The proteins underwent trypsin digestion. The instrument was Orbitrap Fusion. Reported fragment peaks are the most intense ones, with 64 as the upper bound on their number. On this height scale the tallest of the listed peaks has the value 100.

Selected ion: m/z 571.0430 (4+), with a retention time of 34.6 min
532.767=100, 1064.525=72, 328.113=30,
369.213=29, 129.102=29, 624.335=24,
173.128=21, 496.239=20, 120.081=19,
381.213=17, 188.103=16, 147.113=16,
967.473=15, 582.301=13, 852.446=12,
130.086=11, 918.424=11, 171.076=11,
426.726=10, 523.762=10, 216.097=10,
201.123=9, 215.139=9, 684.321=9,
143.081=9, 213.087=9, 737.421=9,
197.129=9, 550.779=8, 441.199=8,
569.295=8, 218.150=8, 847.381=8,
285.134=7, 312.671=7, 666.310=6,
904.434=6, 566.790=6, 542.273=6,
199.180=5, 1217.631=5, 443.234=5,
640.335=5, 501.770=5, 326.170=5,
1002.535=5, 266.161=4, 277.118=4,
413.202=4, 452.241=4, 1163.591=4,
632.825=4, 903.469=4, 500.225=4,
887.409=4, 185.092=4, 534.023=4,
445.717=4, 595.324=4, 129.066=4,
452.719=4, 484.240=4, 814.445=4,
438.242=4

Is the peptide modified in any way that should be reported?
The answer is no.

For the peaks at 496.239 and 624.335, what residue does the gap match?
The gap equals 128.096 and corresponds to lysine (K), which has a residue mass of 128.095.

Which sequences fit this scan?
NTFHKFEITVPDDLKDYAK (0.99)

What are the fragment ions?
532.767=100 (y9++), 1064.525=72 (y9), 328.113=30 (PDD internal),
369.213=29 (y6++), 129.102=29 (y1-H2O), 624.335=24 (y5),
173.128=21 (?), 496.239=20 (y4), 120.081=19 (immonium F),
381.213=17 (y3), 188.103=16 (a2), 147.113=16 (y1),
967.473=15 (y8), 582.301=13 (y10++), 852.446=12 (y7),
130.086=11 (y1-NH3), 918.424=11 (?), 171.076=11 (?),
426.726=10 (y7++), 523.762=10 (y9-H2O++), 216.097=10 (b2),
201.123=9 (y2-NH3), 215.139=9 (IT internal), 684.321=9 (PDDLKD internal),
143.081=9 (?), 213.087=9 (PD internal), 737.421=9 (y6),
197.129=9 (VP internal), 550.779=8 (b9-H2O++), 441.199=8 (PDDL internal),
569.295=8 (PDDLK internal), 218.150=8 (y2), 847.381=8 (?),
285.134=7 (FH internal), 312.671=7 (y5++), 666.310=6 (?),
904.434=6 (b7), 566.790=6 (prec-NH3++++), 542.273=6 (HKFE internal),
199.180=5 (?), 1217.631=5 (b10), 443.234=5 (?),
640.335=5 (y16+++), 501.770=5 (?), 326.170=5 (?),
1002.535=5 (?), 266.161=4 (HK internal), 277.118=4 (FE internal),
413.202=4 (TVPD internal), 452.241=4 (?), 1163.591=4 (y10),
632.825=4 (y11++), 903.469=4 (?), 500.225=4 (b4),
887.409=4 (b7-NH3), 185.092=4 (PD-CO internal), 534.023=4 (?),
445.717=4 (?), 595.324=4 (?), 129.066=4 (?),
452.719=4 (b7++), 484.240=4 (y8++), 814.445=4 (?),
438.242=4 (?)

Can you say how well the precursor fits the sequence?
The calculated m/z equals 571.0429; accordingly, the error equals +0.1 ppm.